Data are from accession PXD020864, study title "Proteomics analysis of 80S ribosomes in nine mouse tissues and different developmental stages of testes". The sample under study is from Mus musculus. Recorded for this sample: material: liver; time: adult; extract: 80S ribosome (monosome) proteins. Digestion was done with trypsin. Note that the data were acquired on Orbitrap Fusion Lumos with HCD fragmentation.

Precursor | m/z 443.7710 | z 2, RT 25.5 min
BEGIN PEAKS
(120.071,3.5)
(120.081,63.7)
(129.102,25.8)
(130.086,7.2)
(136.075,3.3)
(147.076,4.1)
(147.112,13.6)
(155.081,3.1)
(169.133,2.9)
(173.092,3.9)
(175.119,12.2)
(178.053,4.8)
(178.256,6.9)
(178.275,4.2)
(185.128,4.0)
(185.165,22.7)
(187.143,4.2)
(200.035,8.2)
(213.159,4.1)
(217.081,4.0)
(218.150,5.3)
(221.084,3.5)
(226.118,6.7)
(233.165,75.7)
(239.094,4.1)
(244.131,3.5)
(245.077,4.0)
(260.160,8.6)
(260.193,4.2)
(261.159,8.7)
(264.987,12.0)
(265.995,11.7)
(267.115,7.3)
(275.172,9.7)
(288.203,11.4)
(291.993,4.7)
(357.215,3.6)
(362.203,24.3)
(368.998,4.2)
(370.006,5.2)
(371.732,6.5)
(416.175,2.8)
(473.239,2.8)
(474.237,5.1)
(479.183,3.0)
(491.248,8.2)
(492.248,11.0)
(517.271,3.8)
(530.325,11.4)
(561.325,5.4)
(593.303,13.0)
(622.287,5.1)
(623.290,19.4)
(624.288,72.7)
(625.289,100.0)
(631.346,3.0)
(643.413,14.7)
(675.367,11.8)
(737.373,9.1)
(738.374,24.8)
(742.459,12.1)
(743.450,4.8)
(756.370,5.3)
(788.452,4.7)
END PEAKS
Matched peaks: y1 at 175.119 | y2 at 288.203 | y4 at 530.325 | y5 at 643.413 | b2 at 244.131 | b3 at 357.215 | b2-H2O at 226.118
Proposed sequence: KDLIELR - 0.35; KDIIELR - 0.35; other - 0.30
I/L variants: identical fragment masses.
Observed mass: 885.527 Da